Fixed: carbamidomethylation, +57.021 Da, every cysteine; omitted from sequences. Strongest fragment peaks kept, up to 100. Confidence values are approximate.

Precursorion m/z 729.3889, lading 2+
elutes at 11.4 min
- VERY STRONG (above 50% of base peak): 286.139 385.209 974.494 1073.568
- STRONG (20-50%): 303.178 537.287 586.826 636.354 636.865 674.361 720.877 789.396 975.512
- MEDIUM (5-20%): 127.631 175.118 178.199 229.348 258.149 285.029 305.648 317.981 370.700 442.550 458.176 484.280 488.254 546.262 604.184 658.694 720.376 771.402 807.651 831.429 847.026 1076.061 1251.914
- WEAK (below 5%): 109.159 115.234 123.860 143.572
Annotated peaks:
175.118  y1
303.178  y2
546.262  y5
674.361  y6
789.396  y7
974.494  y9
1073.568  y10
537.287  y10++
586.826  y11++
636.354  y12++
286.139  b3
385.209  b4
484.280  b5
258.149  a3
720.376  precursor-H2O++
720.877  precursor-NH3++
Putative peptide: ADVVVGKDKGGEQR
Confidence: 99%
Modified residues: none
Calculated monoisotopic mass: 1456.7634 Da
Error: -0.1 ppm
Matched intensity: 70%
Measured neutral mass: 1456.763 Da

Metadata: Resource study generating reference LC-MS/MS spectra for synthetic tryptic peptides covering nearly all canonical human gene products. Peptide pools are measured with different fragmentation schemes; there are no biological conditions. The sample: run type: standard. MS2 fragmentation method: HCD. Source: synthetic peptides.